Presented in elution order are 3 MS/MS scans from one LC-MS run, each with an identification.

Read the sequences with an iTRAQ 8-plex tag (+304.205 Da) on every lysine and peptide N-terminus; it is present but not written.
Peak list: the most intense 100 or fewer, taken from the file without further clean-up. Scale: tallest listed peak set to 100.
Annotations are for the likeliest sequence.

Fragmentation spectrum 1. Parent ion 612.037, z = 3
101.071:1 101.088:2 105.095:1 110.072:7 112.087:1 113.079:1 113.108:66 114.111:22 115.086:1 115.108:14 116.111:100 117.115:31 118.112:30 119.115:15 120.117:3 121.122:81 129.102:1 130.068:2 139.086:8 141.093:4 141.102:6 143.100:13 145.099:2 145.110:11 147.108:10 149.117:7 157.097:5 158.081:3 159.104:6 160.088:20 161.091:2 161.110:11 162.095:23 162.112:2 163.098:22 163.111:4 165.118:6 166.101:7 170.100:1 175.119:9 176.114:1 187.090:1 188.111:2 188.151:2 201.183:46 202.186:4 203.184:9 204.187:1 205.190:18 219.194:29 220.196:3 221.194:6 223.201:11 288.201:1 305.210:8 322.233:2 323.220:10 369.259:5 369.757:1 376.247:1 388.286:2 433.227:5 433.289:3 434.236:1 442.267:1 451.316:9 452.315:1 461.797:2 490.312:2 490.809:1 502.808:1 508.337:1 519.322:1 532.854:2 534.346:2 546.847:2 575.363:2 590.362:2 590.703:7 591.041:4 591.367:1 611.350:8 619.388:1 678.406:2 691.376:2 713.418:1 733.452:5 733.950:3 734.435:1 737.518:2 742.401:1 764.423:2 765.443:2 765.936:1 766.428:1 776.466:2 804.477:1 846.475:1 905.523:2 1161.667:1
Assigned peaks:
116.111,reporter
121.122,reporter
113.108,reporter
117.115,reporter
118.112,reporter
114.111,reporter
119.115,reporter
115.108,reporter
451.316,y1
305.210,cleaved tag
590.703,precursor-CH4SO+++
369.259,b1++
591.041,precursor-CH4SO+++ iso1
120.117,reporter
433.289,b2++
490.312,b4++
678.406,y4-CH4SO
737.518,b1
575.363,b6++
461.797,b3++
546.847,b5++
369.757,b1++ iso1
452.315,y1 iso1
101.071,Imm-Q
742.401,y4
490.809,b4++ iso1
Candidate: KQGGLGSM(ox)K
Estimated probability: 0.90
Modifications: oxidation on M8 | Calculated mass: 1833.0910 Da | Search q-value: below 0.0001

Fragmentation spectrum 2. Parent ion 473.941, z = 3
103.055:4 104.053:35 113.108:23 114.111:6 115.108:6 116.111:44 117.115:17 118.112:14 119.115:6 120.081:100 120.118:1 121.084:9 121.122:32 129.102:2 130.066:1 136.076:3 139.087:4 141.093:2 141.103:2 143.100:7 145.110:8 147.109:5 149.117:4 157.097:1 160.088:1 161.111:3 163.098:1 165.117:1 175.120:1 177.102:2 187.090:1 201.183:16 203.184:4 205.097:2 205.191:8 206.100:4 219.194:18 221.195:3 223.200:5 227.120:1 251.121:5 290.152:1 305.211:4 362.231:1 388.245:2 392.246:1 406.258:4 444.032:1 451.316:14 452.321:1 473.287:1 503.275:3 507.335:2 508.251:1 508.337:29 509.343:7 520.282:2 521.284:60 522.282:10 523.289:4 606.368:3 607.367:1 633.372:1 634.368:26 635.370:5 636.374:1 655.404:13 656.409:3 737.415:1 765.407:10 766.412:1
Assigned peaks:
521.284,b2
116.111,reporter
104.053,Imm-M
121.122,reporter
508.337,y2
634.368,b3
113.108,reporter
117.115,reporter
451.316,y1
118.112,reporter
655.404,y3
765.407,b4
509.343,y2 iso1
119.115,reporter
114.111,reporter
115.108,reporter
635.370,b3 iso1
305.211,cleaved tag
406.258,b1
606.368,a3
656.409,y3 iso1
503.275,b2-H2O
205.097,internal FG
177.102,internal FG-CO
636.374,b3 iso2
737.415,a4
766.412,b4 iso1
452.321,y1 iso1
607.367,a3 iso1
120.118,reporter
Candidate: TDIMFGK
Estimated probability: 0.99
Modifications: only the fixed ones | Calculated mass: 1418.8053 Da | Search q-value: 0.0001

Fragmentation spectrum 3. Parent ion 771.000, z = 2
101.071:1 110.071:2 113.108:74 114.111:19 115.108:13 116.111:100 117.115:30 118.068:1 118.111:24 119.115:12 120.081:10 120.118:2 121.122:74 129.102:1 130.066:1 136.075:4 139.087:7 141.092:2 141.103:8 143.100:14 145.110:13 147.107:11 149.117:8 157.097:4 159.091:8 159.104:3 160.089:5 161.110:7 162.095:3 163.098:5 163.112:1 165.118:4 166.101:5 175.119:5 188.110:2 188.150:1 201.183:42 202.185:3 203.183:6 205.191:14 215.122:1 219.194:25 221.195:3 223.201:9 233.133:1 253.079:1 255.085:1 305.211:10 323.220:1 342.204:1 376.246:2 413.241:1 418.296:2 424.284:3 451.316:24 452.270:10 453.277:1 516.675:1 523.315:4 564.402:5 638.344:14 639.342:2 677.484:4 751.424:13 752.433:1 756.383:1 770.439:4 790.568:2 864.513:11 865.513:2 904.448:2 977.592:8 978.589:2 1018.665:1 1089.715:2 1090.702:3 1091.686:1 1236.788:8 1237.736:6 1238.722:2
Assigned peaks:
116.111,reporter
113.108,reporter
121.122,reporter
117.115,reporter
451.316,y1
118.111,reporter
114.111,reporter
638.344,b3
115.108,reporter
751.424,b4
119.115,reporter
864.513,b5
305.211,cleaved tag
977.592,b6
564.402,y2
523.315,b2
677.484,y3
424.284,a1
865.513,b5 iso1
120.118,reporter
978.589,b6 iso1
790.568,y4
1089.715,y7
639.342,b3 iso1
1018.665,y6
752.433,b4 iso1
413.241,internal ADLI
Candidate: FADLILIK
Estimated probability: 0.99
Modifications: only the fixed ones | Calculated mass: 1539.9850 Da | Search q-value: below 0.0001 | Source protein: Cadherin domain-containing protein (A0A3Q1EA71) | Protein's organism: Acanthochromis polyacanthus

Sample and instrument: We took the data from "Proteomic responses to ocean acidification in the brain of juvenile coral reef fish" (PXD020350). Sample organism: Acanthochromis polyacanthus. Whole brain proteins from AllPrep flow-through, acetone precipitated, urea lysis, trypsin digestion, Sep-Pak desalting, iTRAQ 8-plex labelling of pooled samples, SCX fractionation into 15 fractions, nanoLC-MS/MS on Q Exactive HF, positive mode, top-10 HCD, three technical replicates. Conditions of this sample: material: whole brain; time: juvenile, 5 weeks old; extract: protein, tryptic peptides, SCX fractionated; mixed channels: control and elevated CO2 (short-term, long-term, inter-generational) for sensitive and tolerant parental phenotypes. Cleavage enzyme: trypsin. Measured on Q Exactive HF.